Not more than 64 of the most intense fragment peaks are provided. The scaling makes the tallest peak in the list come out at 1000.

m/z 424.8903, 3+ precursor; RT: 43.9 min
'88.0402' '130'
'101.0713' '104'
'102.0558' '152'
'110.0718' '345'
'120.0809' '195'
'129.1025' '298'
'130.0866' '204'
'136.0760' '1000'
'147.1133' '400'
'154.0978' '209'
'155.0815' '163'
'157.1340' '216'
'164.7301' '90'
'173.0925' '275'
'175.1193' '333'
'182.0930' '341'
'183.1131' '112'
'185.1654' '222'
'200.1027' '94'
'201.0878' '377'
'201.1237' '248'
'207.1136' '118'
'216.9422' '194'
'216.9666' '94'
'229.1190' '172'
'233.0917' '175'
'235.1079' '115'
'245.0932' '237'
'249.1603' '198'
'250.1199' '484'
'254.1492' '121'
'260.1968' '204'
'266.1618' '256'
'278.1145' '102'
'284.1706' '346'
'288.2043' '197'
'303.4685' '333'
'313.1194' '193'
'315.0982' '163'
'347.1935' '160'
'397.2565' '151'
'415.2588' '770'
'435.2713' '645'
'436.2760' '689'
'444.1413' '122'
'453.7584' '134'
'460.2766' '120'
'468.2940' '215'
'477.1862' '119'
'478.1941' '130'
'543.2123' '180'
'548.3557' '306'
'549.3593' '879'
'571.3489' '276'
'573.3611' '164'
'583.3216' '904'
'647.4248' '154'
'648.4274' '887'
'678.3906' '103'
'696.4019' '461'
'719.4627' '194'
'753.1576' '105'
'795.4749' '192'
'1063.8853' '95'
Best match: NYAEVIDALHK
ID confidence: high, 99%
Also possible: n/a
Formula: C57H89N15O18
Calculated monoisotopic mass: 1271.6510 Da
Precursor mass error: -1.5 ppm
Bonds covered: 8 of 10
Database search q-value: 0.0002
From protein: Spectrin beta chain (beta-Spec, Q00963)
Precursor neutral mass: 1271.649 Da
Order taken from the database: N1-Y2, A3-E4
Peaks accounted for:
- 147.1133: y1
- 284.1706: y2
- 397.2565: y3
- 468.2940: y4
- 583.3216: y5
- 696.4019: y6
- 795.4749: y7
- 278.1145: b2
- 478.1941: b4
- 129.1025: y1-H2O
- 130.0866: y1-NH3
- 266.1618: y2-H2O
- 678.3906: y6-H2O
- 453.7584: y8-H2O++
- 250.1199: a2
- 88.0402: imm(D)
- 102.0558: imm(E)
- 110.0718: imm(H)
- 136.0760: imm(Y)

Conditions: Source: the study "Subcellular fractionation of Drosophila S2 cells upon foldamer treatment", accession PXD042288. The biological source of the sample is Drosophila melanogaster. Sample details: material: cultured cells; medium: Schneider's Drosophila medium; time: 48 h. Digest: trypsin. Fragmentation: HCD; instrument: Q Exactive HF.